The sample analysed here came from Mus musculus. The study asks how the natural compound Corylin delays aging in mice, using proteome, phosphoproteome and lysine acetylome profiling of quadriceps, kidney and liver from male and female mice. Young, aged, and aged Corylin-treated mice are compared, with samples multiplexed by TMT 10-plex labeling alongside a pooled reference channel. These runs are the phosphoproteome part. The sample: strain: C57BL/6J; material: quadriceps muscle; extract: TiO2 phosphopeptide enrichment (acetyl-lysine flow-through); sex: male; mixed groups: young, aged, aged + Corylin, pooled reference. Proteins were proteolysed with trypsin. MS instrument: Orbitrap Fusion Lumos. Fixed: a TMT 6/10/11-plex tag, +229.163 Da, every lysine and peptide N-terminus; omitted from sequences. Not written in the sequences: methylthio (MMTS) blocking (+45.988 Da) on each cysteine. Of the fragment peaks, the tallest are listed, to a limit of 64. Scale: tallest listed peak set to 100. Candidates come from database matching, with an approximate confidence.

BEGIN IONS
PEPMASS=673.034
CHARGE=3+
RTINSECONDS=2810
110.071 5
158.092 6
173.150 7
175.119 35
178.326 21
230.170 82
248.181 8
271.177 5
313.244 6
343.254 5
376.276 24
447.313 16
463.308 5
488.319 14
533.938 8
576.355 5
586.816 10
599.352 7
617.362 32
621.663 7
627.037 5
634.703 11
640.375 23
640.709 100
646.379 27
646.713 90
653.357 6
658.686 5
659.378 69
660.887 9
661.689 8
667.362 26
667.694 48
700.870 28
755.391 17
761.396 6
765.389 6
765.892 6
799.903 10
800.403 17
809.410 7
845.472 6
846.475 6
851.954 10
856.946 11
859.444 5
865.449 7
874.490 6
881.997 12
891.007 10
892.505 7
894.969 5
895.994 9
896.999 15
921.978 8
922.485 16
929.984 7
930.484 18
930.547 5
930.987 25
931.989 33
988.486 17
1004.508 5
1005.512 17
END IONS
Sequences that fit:
1) RY(ph)KGELDESLLR (0.90)
Mods: phosphorylation on Y2
Molecular formula: C80[13C]8H148N21[15N]2O28P
Calculated mass: 2016.0811 Da
Explained intensity: 34%
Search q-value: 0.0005
Source protein: Myomesin-1 (Myom1, Q62234)
Location: 352-363
Species: Mus musculus
Precursor neutral mass: 2016.080 Da
Peak labels: 175.119 y1; 488.319 y4; 617.362 y5; 845.472 y7; 586.816 b5^2+; 700.870 b7^2+; 765.389 b8^2+; 865.449 b10^2+; 158.092 y1-NH3; 271.177 y2-NH3; 599.352 y5-H2O; 799.903 b9-H2O^2+; 640.375 p-H3PO4^3+; 667.362 p-NH3^3+; 230.170 cleaved tag; 667.694 p-NH3^3+ 13C; 765.892 b8^2+ 13C; 800.403 b9-H2O^2+ 13C; 846.475 y7 13C